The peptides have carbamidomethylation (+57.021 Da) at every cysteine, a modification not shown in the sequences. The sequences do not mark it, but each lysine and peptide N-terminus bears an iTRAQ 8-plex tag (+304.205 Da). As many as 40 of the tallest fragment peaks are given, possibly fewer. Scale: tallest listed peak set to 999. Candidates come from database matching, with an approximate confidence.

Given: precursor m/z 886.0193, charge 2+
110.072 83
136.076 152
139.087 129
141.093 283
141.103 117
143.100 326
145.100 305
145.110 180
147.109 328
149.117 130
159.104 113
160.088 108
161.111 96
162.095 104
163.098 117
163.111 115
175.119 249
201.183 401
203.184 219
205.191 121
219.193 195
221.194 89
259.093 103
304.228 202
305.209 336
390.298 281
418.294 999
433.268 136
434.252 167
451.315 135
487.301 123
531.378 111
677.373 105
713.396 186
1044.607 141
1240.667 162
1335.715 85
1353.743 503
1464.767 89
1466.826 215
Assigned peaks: 175.12 (y1), 487.30 (y4), 713.40 (y6), 1240.67 (y12), 1353.74 (y13), 677.37 (y13++), 418.29 (b1), 531.38 (b2), 1335.72 (y13-H2O), 390.30 (a1)
Suggested sequence: LLGSANVVPEALQR
Confidence: probable
Other candidates: -
Modifications: only the fixed ones
Chemical formula: C71[13C]7H135N22[15N]O23
Theoretical neutral mass: 1770.0306 Da
Protein match: [F-actin]-monooxygenase MICAL1 (MICAL1, Q8TDZ2)
Position in protein: 319-332
Taxon: Homo sapiens
Stretches of unproven order: G3-V8, P9-E10, A11-Q13

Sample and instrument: The sample was taken from Homo sapiens. Sample details: material: uterosacral ligament connective tissue. The proteins had been digested by trypsin. Acquired on Q Exactive.